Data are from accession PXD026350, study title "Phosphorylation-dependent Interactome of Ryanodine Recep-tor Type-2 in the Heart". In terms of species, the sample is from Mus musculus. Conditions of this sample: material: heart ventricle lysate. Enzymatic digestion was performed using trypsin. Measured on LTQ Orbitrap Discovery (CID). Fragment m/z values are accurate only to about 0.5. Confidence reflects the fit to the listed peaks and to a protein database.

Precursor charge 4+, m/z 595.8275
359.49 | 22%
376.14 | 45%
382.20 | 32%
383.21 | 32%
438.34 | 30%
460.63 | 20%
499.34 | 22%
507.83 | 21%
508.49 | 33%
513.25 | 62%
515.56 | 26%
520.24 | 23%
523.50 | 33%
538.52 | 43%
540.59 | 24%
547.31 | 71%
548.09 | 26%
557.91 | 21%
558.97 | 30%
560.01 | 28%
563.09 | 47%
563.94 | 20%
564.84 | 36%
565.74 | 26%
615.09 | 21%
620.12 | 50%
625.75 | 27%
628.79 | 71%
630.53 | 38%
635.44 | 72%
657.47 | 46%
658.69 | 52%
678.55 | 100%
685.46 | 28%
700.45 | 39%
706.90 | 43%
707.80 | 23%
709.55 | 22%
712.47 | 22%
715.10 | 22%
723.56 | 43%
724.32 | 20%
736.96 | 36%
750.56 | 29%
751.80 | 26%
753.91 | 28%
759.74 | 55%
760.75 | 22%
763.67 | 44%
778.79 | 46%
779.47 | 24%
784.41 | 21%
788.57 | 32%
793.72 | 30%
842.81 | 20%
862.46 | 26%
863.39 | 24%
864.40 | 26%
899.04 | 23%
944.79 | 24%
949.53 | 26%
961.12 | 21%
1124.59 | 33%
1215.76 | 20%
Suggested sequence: (cam)-GPVRAPQVYVLPPPAEEM(ox)TKK, 30%; (cam)-GPVRAPQVYVLP(ox)PPAEEMTKK, 15%; (cam)-GPVRAPQVYVLPPP(ox)AEEMTKK, 15%; (cam)-GPVRAPQVYVLPP(ox)PAEEMTKK, 10%; anything else, 30%
Precursor neutral mass: 2379.281 Da
Fragment ions (best match):
y12(2+)	678.55
b6	635.44
y11(2+)	628.79
b10(2+)	563.09
b7	763.67
b5	538.52
y4	523.50
b10	1124.59
y10(3+) or b7(2+)	382.20
y8	949.53
b8	862.46